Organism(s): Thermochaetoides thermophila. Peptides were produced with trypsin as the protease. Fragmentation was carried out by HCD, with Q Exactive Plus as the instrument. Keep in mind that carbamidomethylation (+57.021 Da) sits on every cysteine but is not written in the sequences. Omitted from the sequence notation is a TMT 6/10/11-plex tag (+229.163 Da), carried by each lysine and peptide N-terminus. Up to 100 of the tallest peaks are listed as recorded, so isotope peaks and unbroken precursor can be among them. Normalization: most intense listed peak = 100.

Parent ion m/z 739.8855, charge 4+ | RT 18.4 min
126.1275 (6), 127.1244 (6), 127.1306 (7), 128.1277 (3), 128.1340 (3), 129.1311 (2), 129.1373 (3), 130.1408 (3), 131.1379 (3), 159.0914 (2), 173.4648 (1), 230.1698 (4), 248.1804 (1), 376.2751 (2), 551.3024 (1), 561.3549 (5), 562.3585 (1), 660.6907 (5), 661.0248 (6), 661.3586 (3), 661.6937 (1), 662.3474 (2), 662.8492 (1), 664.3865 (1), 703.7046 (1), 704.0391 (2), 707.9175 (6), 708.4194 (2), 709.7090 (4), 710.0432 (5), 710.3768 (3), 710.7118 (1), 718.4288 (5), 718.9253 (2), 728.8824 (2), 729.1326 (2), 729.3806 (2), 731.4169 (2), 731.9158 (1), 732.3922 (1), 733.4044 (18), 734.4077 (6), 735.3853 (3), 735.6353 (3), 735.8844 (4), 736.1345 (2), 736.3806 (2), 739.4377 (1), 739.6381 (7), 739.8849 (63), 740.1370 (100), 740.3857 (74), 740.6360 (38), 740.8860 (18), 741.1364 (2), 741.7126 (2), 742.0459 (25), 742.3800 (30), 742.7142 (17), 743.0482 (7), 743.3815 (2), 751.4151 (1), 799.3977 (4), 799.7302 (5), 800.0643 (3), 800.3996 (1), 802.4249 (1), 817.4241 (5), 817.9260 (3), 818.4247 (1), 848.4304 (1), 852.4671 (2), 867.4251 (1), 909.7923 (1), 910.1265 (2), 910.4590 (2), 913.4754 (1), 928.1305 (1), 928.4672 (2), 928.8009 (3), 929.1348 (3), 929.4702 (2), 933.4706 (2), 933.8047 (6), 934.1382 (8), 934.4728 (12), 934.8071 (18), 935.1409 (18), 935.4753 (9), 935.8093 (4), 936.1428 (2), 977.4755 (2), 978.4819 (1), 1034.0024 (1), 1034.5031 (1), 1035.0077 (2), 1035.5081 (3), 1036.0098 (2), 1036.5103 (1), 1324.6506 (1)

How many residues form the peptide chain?
20 residues.

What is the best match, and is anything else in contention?
GTYLSTWERPSKDEN[+0.9840]GDANK
Estimated confidence: 99%

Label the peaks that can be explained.
126.1275 = reporter, 127.1244 = reporter, 127.1306 = reporter, 128.1277 = reporter, 128.1340 = reporter, 129.1311 = reporter, 129.1373 = reporter, 130.1408 = reporter, 131.1379 = reporter, 159.0914 = immonium W, 230.1698 = intact tag, 376.2751 = y1, 551.3024 = b3, 561.3549 = y3, 562.3585 = y3 13C, 660.6907 = b13^3+, 661.0248 = b13^3+ 13C, 661.3586 = b13^3+ 13C2, 661.6937 = b13^3+ 13C3, 662.3474 = b9^2+, 662.8492 = b9^2+ 13C, 664.3865 = b4, 703.7046 = b14^3+, 704.0391 = b14^3+ 13C, 733.4044 = y5, 734.4077 = y5 13C, 735.3853 = parent-H2O^4+, 735.6353 = parent-NH3^4+, 735.8844 = parent-NH3^4+ 13C, 736.1345 = parent-NH3^4+ 13C2, 736.3806 = parent-NH3^4+ 13C3, 739.8849 = parent^4+, 740.1370 = parent^4+ 13C, 740.3857 = parent^4+ 13C2, 740.6360 = parent^4+ 13C3, 742.0459 = b15^3+, 742.3800 = b15^3+ 13C, 742.7142 = b15^3+ 13C2, 743.0482 = b15^3+ 13C3, 751.4151 = b5, 799.3977 = b17^3+, 799.7302 = b17^3+ 13C, 800.0643 = b17^3+ 13C2, 800.3996 = b17^3+ 13C3, 817.4241 = y11^2+, 817.9260 = y11^2+ 13C, 818.4247 = y11^2+ 13C2, 848.4304 = y6, 852.4671 = b6, 977.4755 = y7, 978.4819 = y7 13C

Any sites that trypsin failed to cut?
The peptide has 1, after K12.

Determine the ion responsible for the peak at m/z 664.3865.
Assignment for m/z 664.3865: b4, i.e. the first 4 residues (GTYL), charge 1+.